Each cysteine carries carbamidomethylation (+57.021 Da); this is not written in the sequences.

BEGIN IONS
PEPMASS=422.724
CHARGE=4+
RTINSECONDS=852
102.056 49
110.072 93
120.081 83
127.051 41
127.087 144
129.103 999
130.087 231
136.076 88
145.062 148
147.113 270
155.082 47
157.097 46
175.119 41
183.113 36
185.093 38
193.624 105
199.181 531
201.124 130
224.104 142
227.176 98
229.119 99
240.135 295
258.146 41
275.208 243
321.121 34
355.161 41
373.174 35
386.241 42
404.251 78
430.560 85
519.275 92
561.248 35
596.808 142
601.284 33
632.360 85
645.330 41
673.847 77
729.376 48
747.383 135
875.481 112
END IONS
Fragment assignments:
102.056 → immonium E
127.087 → internal GP-CO
129.103 → y1-H2O
130.087 → y1-NH3
147.113 → y1
155.082 → internal GP
157.097 → internal PS-CO
185.093 → internal PS
193.624 → y3-H2O++
199.181 → a2
201.124 → internal LD-CO
227.176 → b2
229.119 → internal LD
240.135 → internal EK-H2O
258.146 → internal EK
275.208 → y2
355.161 → internal EKD-H2O
373.174 → internal EKD
386.241 → y3-H2O
404.251 → y3
430.560 → y11+++
519.275 → y4
596.808 → y10++
632.360 → y5
645.330 → y11++
673.847 → y12++
729.376 → y6-H2O
747.383 → y6
875.481 → y7
Possible peptides:
  LLDGPSTEKDLDEKK | 0.99
Modified residues: none; Intensity explained: 85%; Backbone bonds with an ion: 11 of 14; Protein match: Transcription elongation factor A protein 1 (TCEA1, P23193); Position in protein: 76-90; Precursor neutral mass: 1686.867 Da; Residues whose order the peaks leave open: S6-E8

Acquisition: Material from Homo sapiens was analysed. The proteins had been digested by trypsin. Tandem mass spectra were obtained by HCD.